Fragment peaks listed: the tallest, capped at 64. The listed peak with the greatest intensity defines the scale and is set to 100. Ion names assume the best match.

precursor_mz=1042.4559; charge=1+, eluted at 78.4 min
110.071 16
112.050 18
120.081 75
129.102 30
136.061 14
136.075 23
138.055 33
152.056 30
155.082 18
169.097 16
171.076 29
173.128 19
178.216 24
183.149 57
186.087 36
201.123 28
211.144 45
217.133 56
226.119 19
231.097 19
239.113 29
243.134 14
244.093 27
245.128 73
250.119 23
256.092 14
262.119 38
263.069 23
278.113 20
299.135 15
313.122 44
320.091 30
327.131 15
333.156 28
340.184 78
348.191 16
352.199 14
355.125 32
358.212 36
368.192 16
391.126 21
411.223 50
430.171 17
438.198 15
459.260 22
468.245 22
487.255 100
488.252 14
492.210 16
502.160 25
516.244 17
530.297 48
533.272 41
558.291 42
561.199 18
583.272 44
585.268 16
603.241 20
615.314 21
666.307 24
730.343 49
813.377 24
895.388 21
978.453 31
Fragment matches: 313.122 y2 +M[+15.9949]F, 895.388 y8, 245.128 b2 +FP, 358.212 b3 +I, 487.255 b4 +E, 558.291 b5 +A, 615.314 b6 +G, 730.343 b7 +D, 492.210 y5-CH4SO, 813.377 b8-CH4SO, 217.133 a2, 459.260 a4, 530.297 a5, 978.453 prec-CH4SO, 244.093 int AGD, 320.091 int GDM[+15.9949], 340.184 int PIE, 391.126 int AGDM[+15.9949], 411.223 int PIEA, 468.245 int PIEAG, 583.272 int PIEAGD, 120.081 imm F
Best match: FPIEAGDM[+15.9949]F
Posterior probability: 0.99
Monoisotopic mass: 1041.4477 Da
Intensity explained: 49%
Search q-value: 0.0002
Protein: PDZ and LIM domain protein 5 (PDLIM5, Q96HC4)
Residues: 543-551
Precursor neutral mass: 1041.449 Da

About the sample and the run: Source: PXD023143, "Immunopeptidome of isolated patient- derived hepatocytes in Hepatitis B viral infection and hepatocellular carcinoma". Organism: Homo sapiens. The sample: extract: HLA-I bound peptides (immunoprecipitation). Enzyme field: none; sample not digested. Instrument = Orbitrap Fusion Lumos; fragmentation = HCD.